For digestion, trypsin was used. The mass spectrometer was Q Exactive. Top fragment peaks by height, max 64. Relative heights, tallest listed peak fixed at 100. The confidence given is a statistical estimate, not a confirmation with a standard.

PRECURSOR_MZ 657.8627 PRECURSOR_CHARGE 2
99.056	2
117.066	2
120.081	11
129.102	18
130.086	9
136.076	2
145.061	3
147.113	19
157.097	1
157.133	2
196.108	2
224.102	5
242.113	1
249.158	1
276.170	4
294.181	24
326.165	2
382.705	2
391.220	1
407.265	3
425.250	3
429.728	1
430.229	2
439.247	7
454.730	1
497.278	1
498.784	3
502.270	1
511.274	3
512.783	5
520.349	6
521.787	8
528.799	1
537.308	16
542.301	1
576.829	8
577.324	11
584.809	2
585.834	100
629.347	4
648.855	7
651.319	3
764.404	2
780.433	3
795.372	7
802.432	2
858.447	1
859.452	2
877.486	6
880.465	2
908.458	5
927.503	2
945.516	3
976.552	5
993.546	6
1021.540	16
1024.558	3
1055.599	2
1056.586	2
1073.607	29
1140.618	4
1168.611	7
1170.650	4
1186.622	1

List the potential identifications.
GSPPGQRDLLFK
Conf.: 99%

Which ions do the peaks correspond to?
147.113 y1+, 294.181 y2+, 407.265 y3+, 520.349 y4+, 976.552 y8+, 1073.607 y9+, 537.308 y9++, 1170.650 y10+, 585.834 y10++, 629.347 y11++, 145.061 b2+, 242.113 b3+, 795.372 b8+, 908.458 b9+, 454.730 b9++, 1021.540 b10+, 511.274 b10++, 1168.611 b11+, 584.809 b11++, 129.102 y1-H2O+, 130.086 y1-NH3+, 276.170 y2-H2O+, 1055.599 y9-H2O+, 1056.586 y9-NH3+, 528.799 y9-NH3++, 576.829 y10-H2O++, 577.324 y10-NH3++, 224.102 b3-H2O+, 502.270 b10-H2O++, 117.066 a2+, 880.465 a9+, 993.546 a10+, 1140.618 a11+, 648.855 precursor-H2O++, 651.319 internal PPGQRD, 120.081 imm. F

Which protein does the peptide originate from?
Lactotransferrin (LTF, P24627, Bos taurus), residues 309 to 320; number of other genes with the same peptide: 6.

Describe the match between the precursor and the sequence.
Compared with the calculated m/z (657.8619), the error amounts to +1.3 ppm.